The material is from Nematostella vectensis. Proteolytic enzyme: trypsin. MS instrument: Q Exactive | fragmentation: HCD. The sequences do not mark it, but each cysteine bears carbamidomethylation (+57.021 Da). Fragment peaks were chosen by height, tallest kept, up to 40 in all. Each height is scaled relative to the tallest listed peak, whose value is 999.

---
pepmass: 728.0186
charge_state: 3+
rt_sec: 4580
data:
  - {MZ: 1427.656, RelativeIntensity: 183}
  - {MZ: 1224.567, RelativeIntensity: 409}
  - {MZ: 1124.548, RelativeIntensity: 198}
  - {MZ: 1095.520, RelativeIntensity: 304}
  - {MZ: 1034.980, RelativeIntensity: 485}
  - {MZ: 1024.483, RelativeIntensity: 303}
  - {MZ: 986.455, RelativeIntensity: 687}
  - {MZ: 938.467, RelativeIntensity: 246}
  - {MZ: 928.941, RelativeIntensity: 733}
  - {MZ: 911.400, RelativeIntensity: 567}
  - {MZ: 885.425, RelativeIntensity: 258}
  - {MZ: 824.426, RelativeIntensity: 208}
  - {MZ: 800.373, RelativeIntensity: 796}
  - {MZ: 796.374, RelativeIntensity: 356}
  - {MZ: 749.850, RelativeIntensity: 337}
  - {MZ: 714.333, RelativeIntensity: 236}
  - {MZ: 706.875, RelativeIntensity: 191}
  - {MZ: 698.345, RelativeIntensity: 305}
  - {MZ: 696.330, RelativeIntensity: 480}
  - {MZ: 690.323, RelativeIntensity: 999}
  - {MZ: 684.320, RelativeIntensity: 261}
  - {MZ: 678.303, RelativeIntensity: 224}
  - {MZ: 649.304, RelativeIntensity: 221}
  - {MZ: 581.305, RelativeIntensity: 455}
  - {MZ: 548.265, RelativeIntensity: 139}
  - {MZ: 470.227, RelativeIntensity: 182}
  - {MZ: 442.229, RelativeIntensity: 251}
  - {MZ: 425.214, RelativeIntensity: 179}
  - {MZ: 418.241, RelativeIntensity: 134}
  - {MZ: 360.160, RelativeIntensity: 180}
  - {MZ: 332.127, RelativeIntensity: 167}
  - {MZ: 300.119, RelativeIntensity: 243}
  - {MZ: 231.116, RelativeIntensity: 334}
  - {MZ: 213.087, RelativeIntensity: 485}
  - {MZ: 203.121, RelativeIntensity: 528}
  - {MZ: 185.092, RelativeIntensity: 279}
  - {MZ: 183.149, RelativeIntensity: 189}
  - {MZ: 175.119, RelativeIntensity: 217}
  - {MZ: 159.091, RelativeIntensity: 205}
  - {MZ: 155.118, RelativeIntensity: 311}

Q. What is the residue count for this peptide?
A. It has 20 residues.

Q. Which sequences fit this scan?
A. IPDSGLTASSEWNKDYTAAR
Confidence in the match: very high

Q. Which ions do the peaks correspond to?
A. imm W (159.09), y1 (175.12), a2 (183.15), int PD-CO (185.09), int PD (213.09), int PDS (300.12), y4 (418.24), a5 (442.23), b5 (470.23), y5 (581.31), y19 3+ (690.32), y6 (696.33), y12 2+ (714.33), y13 2+ (749.85), y14 2+ (800.37), y7 (824.43), y16 2+ (885.43), y17 2+ (928.94), y8 (938.47), y18 2+ (986.46), y19 2+ (1034.98), y9 (1124.55), y12 (1427.66)